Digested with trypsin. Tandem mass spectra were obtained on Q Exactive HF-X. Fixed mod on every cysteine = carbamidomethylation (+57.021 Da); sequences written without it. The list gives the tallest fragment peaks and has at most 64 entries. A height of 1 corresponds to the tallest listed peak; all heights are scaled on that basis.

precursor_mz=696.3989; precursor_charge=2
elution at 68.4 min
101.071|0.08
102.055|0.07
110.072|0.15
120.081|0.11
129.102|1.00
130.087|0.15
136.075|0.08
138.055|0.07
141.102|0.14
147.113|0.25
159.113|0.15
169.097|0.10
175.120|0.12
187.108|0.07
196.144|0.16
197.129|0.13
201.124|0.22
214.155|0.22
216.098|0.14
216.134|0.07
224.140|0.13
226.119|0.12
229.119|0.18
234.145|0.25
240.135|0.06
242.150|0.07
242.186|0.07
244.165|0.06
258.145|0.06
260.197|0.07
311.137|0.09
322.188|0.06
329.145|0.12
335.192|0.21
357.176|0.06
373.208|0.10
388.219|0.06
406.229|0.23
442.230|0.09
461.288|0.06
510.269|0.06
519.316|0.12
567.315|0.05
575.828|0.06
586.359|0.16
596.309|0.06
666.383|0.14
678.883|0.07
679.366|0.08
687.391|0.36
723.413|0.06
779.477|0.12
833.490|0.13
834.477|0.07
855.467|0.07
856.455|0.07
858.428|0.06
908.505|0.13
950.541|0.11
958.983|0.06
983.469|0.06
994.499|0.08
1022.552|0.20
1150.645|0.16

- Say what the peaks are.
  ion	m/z
y1	147.113
y2	234.145
y3	335.192
y4	406.229
y5	519.316
y6	666.383
y8	908.505
y9	1022.552
y10	1150.645
y10(2+)	575.828
b2	242.150
y1-H2O	129.102
y1-NH3	130.087
y2-H2O	216.134
y4-H2O	388.219
y10-NH3(2+)	567.315
b2-H2O	224.140
b5-NH3	596.309
b7-H2O	855.467
b7-NH3	856.455
a1	101.071
a2	214.155
p-H2O(2+)	687.391
int(LK)	242.186
int(NEL)	357.176
int(IATS)	373.208
immonium E	102.055
immonium F	120.081

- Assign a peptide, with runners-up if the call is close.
  - QLKNELFIATSK, 99%

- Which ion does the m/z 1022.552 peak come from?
  m/z 1022.552 corresponds to y9, i.e. the last 9 residues (NELFIATSK), charge 1+.

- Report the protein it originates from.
  Mitochondria-eating protein (DPMN_113029, A0A9D4QR75, Dreissena polymorpha), residues 236 to 247.

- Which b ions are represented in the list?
  b2.